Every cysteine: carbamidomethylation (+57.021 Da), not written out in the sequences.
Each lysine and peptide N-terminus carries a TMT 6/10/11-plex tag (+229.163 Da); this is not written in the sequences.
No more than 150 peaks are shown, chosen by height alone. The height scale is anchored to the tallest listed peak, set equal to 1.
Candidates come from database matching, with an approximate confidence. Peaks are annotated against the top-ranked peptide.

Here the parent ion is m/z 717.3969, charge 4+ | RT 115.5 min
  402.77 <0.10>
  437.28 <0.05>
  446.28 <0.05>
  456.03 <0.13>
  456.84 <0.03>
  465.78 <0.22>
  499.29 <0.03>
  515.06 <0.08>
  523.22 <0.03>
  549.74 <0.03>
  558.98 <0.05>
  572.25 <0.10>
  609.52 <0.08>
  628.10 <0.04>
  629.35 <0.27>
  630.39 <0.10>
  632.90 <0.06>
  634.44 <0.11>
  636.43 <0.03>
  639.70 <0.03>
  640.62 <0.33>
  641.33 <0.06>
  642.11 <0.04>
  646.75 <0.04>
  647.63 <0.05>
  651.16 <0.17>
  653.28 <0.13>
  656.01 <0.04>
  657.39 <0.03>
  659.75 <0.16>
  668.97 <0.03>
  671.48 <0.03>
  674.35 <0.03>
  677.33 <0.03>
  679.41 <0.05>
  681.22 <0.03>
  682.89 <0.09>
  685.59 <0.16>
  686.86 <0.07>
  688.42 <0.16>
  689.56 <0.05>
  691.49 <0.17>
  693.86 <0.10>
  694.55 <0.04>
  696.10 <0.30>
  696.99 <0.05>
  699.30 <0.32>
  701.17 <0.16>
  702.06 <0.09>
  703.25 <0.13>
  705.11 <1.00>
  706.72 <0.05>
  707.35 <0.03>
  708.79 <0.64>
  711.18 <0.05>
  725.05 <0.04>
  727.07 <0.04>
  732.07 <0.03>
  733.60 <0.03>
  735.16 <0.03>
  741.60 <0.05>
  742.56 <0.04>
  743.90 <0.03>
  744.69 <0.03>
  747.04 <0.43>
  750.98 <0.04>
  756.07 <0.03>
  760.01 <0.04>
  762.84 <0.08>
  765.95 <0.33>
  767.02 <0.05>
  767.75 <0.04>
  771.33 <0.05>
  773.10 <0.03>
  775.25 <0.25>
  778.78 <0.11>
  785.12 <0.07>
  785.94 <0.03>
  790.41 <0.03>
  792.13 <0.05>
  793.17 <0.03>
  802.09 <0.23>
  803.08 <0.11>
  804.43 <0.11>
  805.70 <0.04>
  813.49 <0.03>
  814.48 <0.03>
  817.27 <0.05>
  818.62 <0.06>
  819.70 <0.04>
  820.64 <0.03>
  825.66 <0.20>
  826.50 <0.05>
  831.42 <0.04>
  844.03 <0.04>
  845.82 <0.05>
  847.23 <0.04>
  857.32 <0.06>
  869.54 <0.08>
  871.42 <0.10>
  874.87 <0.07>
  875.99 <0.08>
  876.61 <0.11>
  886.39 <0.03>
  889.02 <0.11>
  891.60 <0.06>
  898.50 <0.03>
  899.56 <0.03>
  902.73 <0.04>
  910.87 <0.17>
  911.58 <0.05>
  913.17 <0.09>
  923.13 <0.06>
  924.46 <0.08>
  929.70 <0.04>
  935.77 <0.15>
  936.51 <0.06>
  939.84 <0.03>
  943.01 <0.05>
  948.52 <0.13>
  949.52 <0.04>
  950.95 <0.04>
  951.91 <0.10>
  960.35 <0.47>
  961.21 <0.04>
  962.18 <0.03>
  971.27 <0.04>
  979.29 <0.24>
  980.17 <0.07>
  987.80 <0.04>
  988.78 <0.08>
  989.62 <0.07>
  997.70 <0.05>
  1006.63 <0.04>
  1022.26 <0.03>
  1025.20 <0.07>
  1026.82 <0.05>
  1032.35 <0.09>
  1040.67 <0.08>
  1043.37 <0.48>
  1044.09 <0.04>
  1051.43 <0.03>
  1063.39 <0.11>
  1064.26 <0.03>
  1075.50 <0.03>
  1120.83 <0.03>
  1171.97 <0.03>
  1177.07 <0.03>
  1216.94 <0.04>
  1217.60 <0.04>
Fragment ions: 456.03 y10(2+), 572.25 y6, 629.35 y7, 630.39 y7 iso1, 634.44 b4, 640.62 y20(3+), 691.49 b5, 775.25 y16(2+), 802.09 b14(2+), 804.43 b6, 825.66 y17(2+), 891.60 b7, 935.77 b17(2+), 948.52 b8, 949.52 b8 iso1, 960.35 y20(2+), 979.29 b18(2+), 988.78 y21(2+), 997.70 y11, 1032.35 y22(2+), 1063.39 b20(2+)
Hits:
1. TVFGGLSGPATTQRPGLSPALGGPGVSR | almost certain
Formula: C123[13C]4H209N36[15N]O38
Mass error: -2.7 ppm
Share of listed intensity explained: 25%
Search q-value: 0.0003
Taxon: Homo sapiens
Observed mass: 2865.558 Da
Residues the ladder does not order: T1-G4, P9-T11, Q13-R14, P15-L17, P19-A20, G23-R28

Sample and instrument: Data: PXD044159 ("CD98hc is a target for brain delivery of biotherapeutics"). The sample material stems from Homo sapiens. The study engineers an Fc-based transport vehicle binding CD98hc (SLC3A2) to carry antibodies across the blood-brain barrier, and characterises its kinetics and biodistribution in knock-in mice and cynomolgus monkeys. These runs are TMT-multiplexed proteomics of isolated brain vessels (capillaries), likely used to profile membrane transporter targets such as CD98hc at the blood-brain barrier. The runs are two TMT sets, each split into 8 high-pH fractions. Protein cleavage by trypsin. The mass spectrometer used was Orbitrap Fusion, with CID as the fragmentation method. Fragment m/z values are accurate only to about 0.5.